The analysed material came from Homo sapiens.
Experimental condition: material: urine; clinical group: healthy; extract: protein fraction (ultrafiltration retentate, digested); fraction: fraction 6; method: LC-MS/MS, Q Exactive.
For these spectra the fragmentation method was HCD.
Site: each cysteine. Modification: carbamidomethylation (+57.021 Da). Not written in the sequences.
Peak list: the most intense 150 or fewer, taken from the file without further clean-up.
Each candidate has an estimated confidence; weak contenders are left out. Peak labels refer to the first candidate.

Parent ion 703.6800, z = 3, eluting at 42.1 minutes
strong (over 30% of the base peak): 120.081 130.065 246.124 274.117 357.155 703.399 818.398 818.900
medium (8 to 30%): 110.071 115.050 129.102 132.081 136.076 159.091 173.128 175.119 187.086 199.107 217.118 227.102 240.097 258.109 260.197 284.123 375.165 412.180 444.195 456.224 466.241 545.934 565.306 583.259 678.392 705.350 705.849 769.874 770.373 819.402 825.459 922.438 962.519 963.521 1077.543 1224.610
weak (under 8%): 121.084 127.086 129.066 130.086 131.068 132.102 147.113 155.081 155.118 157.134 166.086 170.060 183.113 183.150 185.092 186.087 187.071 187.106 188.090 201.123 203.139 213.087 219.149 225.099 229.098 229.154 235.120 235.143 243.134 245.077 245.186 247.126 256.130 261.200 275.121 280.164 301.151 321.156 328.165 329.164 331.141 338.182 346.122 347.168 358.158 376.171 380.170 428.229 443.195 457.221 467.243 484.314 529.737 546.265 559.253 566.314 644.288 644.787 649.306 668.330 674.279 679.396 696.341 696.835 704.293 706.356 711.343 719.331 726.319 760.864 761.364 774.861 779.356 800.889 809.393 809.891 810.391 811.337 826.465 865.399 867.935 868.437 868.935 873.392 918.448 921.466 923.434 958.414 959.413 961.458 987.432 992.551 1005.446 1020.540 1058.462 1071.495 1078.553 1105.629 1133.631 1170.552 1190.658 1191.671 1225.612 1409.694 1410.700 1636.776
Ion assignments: y13++ 818.398 | y13++ M+1 818.900 | b2+ 274.117 | a2+ 246.124 | immonium F 120.081 | b3-H2O+ 357.155 | y13++ M+2 819.402 | y7+ 962.519 | y11++ 705.350 | int(TV-CO) 173.128 | int(PE) 227.102 | b3+ 375.165 | y6+ 825.459 | y9+ 1224.610 | y11++ M+1 705.849 | y5+ 678.392 | y1+ 175.119 | y8+ 1077.543 | y3+ 466.241 | immonium Y 136.076 | int(PE-CO) 199.107 | immonium W 159.091 | y4+ 565.306 | b4-H2O+ 456.224 | y7+ M+1 963.521 | int(PEGQ) 412.180 | int(PEG) 284.123 | y12++ 769.874 | immonium H 110.071 | y12++ M+1 770.373 | y13-NH3++ M+1 810.391 | y12-NH3++ 761.364 | y13-NH3++ 809.891 | int(TV) 201.123 | int(PEGQFD) 674.279 | y2+ 338.182 | y9+ M+1 1225.612 | b2+ M+1 275.121 | y13-H2O++ 809.393 | int(GQ) 186.087 | y14++ M+1 868.437 | int(TV-H2O) 183.113 | y14++ 867.935 | y11+ 1409.694 | y10-NH3++ 668.330 | y12-H2O++ 760.864 | y4+ M+1 566.314 | y6+ M+1 826.465 | y8+ M+1 1078.553 | b3-H2O+ M+1 358.158 | y11++ M+2 706.356 | y5+ M+1 679.396 | b3+ M+1 376.171 | y14++ M+2 868.935 | int(PEGQF) 559.253 | y11+ M+1 1410.700 | y15++ 918.448 | y2-NH3+ 321.156 | y11-NH3++ 696.835 | int(EG) 187.071 | a2+ M+1 247.126 | y11-H2O++ 696.341 | y3+ M+1 467.243 | immonium F M+1 121.084 | a3+ 347.168
Top hit: SWTVPEGQFDHFLVQYR (confidence 99%)
Formula: C99H137N25O27 | Intensity explained: 65% | Measured neutral mass: 2108.018 Da | Residues the ladder does not order: S1-W2, G7-Q8